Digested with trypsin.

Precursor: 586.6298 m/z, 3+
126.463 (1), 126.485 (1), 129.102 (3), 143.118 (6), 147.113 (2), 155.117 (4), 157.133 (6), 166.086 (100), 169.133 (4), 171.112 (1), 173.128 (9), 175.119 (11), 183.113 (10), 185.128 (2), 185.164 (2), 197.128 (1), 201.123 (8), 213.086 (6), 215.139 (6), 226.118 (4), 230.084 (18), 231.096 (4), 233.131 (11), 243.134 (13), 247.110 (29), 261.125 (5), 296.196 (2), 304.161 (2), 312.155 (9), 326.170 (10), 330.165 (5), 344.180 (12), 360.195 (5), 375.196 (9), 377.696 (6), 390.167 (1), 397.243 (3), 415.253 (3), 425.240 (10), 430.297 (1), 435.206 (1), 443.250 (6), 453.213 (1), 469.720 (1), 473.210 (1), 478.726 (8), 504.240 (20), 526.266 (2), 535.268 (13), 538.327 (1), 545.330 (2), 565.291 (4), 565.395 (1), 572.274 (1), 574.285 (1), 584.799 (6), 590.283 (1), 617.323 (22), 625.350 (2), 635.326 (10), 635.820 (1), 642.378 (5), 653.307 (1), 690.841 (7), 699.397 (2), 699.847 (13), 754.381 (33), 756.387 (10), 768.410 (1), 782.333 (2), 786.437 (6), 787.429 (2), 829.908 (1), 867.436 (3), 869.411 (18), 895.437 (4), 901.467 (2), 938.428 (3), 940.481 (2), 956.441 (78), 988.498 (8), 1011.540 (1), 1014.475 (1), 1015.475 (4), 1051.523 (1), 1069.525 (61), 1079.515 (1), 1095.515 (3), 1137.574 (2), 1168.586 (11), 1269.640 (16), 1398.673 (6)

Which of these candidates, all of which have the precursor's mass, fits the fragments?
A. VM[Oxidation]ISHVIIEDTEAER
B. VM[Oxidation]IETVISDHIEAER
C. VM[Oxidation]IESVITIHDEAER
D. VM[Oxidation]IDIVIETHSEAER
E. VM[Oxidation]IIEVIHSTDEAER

Answer: B

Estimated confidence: near certain
Fragment matches: int TV-CO (173.128) | y1 (175.119) | b2-CH4SO (183.113) | int TV (201.123) | int ET-H2O (213.086) | int IE-CO (215.139) | int ET (231.096) | int M[Oxidation]I-CO (233.131) | int IE (243.134) | b2 (247.110) | int M[Oxidation]I (261.125) | b3-CH4SO (296.196) | y2 (304.161) | int ETV-H2O (312.155) | int IET-H2O (326.170) | int ETV (330.165) | int IET (344.180) | b3 (360.195) | y3 (375.196) | y6^2 (377.696) | int M[Oxidation]IE (390.167) | b4-CH4SO (425.240) | y7^2 (435.206) | int IETV (443.250) | y8-H2O^2 (469.720) | y8^2 (478.726) | y4 (504.240) | y9-H2O^2 (526.266) | y9^2 (535.268) | b5-H2O (572.274) | y10^2 (584.799) | b5 (590.283) | y5 (617.323) | b6-CH4SO (625.350) | y11^2 (635.326) | y12-H2O^2 (690.841) | y12^2 (699.847) | y6 (754.381) | y13^2 (756.387) | y14^2 (829.908) | y7 (869.411) | y8-H2O (938.428) | y8 (956.441) | y9-H2O (1051.523) | y9 (1069.525) | y10 (1168.586) | y11 (1269.640) | y12 (1398.673)
Apparently also in the isolation window: AISDVITYYK, 2+, precursor 586.81. Ions: y1 (147.113) | b2 (185.128) | y4 (574.285) | y6 (786.437) | y7 (901.467) | y8 (988.498)